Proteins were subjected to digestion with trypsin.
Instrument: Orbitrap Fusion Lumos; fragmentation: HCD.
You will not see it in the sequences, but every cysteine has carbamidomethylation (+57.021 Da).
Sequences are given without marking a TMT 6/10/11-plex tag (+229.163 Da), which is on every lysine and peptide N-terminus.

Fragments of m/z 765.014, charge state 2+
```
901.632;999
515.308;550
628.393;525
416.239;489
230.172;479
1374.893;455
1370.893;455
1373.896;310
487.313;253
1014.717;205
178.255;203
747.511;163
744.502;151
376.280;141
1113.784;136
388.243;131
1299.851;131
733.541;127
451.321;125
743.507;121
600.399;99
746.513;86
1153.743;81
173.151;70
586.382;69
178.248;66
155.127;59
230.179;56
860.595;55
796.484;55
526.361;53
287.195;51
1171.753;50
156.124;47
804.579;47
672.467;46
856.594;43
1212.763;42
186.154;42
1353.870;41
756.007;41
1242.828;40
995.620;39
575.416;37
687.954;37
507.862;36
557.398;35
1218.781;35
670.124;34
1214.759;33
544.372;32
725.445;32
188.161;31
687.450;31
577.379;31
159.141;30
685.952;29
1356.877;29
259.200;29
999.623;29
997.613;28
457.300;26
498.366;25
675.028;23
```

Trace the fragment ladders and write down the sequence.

Precursor: m/z 765.014; charge: 2+; neutral mass: 1528.013 Da.

y series, read from the C-terminus, beginning at water plus a proton (19.018):
y1 376.280: +357.262 = K(+229.16)
y2 733.541: +357.261 = K(+229.16)
y3 804.579: +71.038 = A
y4 901.632: +97.053 = P
y5 1014.717: +113.085 = L/I
y6 1113.784: +99.067 = V
y7 1242.828: +129.044 = E
Interval from the last y ion to the full peptide (MH+): 286.19 = G with the terminal +229.16

b series, read from the N-terminus, starting from a proton (1.007):
b1 287.195: +286.188 = G with the terminal +229.16
b2 416.239: +129.044 = E
b3 515.308: +99.069 = V
b4 628.393: +113.085 = L/I
b5 725.445: +97.052 = P
b6 796.484: +71.039 = A
b7 1153.743: +357.259 = K(+229.16)
From the end of the b ladder to the whole peptide (MH+, less water): 357.27 = K(+229.16)

The matched sequence, GEVLPAKK, has a theoretical mass of 1527.996 Da. The ladders do not distinguish L from I.

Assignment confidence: high
Assignments: 901.632 (y4), 515.308 (b3), 628.393 (b4), 416.239 (b2), 230.172 (whole tag), 487.313 (a3), 1014.717 (y5), 376.280 (y1), 1113.784 (y6), 388.243 (a2), 733.541 (y2), 451.321 (y4(2+)), 600.399 (a4), 1153.743 (b7), 796.484 (b6), 526.361 (int(PAK)), 287.195 (b1), 804.579 (y3), 756.007 (p-H2O(2+)), 1242.828 (y7), 507.862 (y5(2+)), 557.398 (y6(2+)), 725.445 (b5), 577.379 (b7(2+)), 259.200 (a1)